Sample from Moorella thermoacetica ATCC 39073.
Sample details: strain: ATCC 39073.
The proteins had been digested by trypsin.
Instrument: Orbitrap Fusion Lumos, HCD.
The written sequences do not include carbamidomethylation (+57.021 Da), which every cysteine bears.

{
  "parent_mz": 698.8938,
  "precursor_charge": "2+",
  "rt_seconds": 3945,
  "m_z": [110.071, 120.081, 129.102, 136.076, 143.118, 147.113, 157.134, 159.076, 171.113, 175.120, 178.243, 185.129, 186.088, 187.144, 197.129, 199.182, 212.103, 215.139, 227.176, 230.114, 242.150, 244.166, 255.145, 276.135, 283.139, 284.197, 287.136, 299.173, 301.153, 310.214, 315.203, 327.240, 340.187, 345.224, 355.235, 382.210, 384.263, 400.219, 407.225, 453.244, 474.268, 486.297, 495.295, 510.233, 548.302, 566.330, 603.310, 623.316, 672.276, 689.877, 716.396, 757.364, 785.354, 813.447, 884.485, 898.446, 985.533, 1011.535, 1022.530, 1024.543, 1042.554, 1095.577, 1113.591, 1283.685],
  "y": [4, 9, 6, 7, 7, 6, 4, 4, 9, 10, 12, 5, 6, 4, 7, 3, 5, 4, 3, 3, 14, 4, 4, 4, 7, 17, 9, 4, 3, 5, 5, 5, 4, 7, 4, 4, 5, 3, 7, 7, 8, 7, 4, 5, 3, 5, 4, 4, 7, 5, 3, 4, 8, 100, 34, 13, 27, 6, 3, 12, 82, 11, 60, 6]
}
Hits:
- LGIAGTAPLEEGIR (confidence 99%)
Chemical formula: C61H105N17O20
Monoisotopic mass: 1395.7722 Da
Error: +0.6 ppm
Share of listed intensity explained: 70%
Cleavages seen: 11 of 13
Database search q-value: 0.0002
Measured neutral mass: 1395.773 Da
Stretches of unproven order: L1-G2, G12-I13
Peak assignments: [(175.120, "y1"), (345.224, "y3"), (474.268, "y4"), (603.310, "y5"), (716.396, "y6"), (813.447, "y7"), (407.225, "y7^2+"), (884.485, "y8"), (985.533, "y9"), (1042.554, "y10"), (1113.591, "y11"), (171.113, "b2"), (284.197, "b3"), (355.235, "b4"), (1024.543, "y10-18"), (1095.577, "y11-18"), (495.295, "b6-18"), (566.330, "b7-18"), (143.118, "a2"), (327.240, "a4"), (157.134, "int. IA-28"), (159.076, "int. GT"), (185.129, "int. IA"), (212.103, "int. AGT-18"), (230.114, "int. AGT"), (242.150, "int. GIA"), (299.173, "int. GIAG"), (301.153, "int. AGTA"), (340.187, "int. PLE")]